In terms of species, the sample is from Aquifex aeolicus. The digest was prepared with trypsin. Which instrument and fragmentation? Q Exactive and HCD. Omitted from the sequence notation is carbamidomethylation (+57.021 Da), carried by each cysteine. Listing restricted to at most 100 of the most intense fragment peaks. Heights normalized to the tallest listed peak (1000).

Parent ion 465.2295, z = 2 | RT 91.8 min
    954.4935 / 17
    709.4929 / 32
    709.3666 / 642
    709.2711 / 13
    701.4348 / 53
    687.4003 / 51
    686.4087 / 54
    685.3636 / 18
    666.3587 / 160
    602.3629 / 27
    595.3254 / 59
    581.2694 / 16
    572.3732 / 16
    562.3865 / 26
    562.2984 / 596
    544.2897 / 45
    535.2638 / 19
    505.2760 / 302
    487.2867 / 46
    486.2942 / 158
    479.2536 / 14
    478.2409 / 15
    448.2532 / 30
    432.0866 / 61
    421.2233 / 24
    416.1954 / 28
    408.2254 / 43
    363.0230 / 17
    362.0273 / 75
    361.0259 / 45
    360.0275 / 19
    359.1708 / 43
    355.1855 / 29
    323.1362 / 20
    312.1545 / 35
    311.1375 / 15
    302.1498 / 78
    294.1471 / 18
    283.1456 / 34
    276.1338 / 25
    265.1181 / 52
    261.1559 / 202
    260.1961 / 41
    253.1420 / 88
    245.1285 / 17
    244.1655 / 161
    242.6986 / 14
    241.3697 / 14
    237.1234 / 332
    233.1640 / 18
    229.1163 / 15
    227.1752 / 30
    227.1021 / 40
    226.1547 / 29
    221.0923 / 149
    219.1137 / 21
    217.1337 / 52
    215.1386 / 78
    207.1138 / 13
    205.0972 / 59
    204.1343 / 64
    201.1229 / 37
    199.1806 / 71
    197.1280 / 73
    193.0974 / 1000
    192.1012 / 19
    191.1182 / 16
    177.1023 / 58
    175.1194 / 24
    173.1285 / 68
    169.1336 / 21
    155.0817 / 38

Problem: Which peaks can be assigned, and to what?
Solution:
204.1343,y2 +GK
261.1559,y3 +G
408.2254,y4 +F
505.2760,y5 +P
253.1420,y5++
562.2984,y6 +G
709.3666,y7 +F
355.1855,y7++
221.0923,b2 +GY
193.0974,a2
155.0817,internal-GP
177.1023,internal-FG-CO
205.0972,internal-FG
217.1337,internal-PF-CO
245.1285,internal-PF
283.1456,internal-YF-CO
302.1498,internal-FGP
311.1375,internal-YF
359.1708,internal-GPFG

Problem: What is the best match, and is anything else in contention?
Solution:
- GYFGPFGGK - confident, 99%

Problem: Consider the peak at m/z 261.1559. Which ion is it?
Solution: m/z 261.1559, ion y3, the last 3 residues (GGK), charge 1+.

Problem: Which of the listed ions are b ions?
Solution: b2.

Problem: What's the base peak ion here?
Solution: The peak at m/z 193.0974 is the ion a2, which here means the first 2 residues (GY), charge 1+, minus CO.